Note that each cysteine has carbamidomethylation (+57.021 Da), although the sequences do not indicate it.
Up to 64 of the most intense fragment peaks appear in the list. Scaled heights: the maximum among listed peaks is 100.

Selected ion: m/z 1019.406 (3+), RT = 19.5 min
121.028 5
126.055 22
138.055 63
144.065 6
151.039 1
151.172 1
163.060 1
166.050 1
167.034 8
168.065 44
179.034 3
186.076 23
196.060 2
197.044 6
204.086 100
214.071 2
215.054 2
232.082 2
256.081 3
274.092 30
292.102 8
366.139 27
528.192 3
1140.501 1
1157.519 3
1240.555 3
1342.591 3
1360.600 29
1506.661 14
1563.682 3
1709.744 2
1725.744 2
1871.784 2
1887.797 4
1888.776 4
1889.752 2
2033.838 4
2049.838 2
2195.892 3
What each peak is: no assignments
Best match: no reliable match

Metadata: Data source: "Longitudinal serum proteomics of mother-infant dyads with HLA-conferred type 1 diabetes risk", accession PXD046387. The sample under study is from Homo sapiens. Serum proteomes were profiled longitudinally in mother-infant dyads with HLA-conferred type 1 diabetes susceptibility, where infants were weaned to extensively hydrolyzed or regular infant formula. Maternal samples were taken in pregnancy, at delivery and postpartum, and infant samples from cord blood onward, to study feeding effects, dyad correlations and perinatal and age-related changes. Serum diluted in 8 M urea, reduced (DTT), alkylated (IAA), trypsin digested, SepPak desalted; 500 ng on EASY-nLC 1200 with 40 cm C18 column, Q Exactive HF, data-dependent top-15 HCD. Sample conditions: material: serum; clinical group: HLA-conferred type 1 diabetes risk; time: time of delivery. Proteins were subjected to digestion with trypsin. Acquired on Q Exactive HF with HCD.